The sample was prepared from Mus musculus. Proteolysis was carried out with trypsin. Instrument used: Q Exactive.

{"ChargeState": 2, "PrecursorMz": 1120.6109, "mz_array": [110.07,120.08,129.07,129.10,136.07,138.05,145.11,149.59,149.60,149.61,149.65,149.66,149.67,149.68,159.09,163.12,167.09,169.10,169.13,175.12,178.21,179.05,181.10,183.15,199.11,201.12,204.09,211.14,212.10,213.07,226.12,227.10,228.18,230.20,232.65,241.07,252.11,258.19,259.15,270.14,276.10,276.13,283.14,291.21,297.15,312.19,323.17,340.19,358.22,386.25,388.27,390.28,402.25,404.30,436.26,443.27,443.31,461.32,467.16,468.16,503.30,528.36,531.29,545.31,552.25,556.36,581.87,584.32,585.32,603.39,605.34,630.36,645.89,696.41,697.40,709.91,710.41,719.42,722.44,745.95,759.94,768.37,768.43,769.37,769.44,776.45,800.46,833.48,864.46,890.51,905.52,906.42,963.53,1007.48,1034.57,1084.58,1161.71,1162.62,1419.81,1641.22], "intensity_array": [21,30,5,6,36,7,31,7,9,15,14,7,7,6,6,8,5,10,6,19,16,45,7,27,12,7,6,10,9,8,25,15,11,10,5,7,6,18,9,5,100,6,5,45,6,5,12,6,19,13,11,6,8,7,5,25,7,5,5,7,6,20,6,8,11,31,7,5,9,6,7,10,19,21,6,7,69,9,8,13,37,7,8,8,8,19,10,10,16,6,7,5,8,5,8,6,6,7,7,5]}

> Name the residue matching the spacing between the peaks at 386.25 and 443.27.
The distance between the peaks is 57.02, which fits the residue mass of glycine (G), 57.02.

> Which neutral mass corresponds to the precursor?
The expression (m/z − 1.00728) × 2 evaluates to 2239.207 Da.

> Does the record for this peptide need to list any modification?
Affirmative: an iTRAQ 4-plex tag on the N-terminus, an iTRAQ 4-plex tag on K8 and carbamidomethylation on C17.

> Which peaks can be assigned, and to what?
120.08 imm. F | 136.07 imm. Y | 145.11 tag ion | 179.05 y1 | 230.20 a1 | 258.19 b1 | 276.10 y2 | 386.25 b2 | 443.27 b3 | 443.31 internal GIK(itraq4) | 528.36 a4 | 531.29 internal K(itraq4)EE | 556.36 b4 | 630.36 internal K(itraq4)EEV | 645.89 b9 2+ | 710.41 b10 2+ | 719.42 b5 | 759.94 b11 2+ | 776.45 b6 | 833.48 b12 2+ | 1161.71 b8 | 1419.81 b10

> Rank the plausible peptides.
(itraq4)-IQGLYGIK(itraq4)EEVFLSVPC(cam) (confident, 99%)

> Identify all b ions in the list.
b1, b2, b3, b4, b5, b6, b8, b9, b10, b11 and b12.

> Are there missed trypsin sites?
Missed cleavages: 1; C-terminal to K8.

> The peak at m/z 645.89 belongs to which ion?
Peak at m/z 645.89, assigned b9 2+: the first 9 residues (IQGLYGIKE), charge 2+.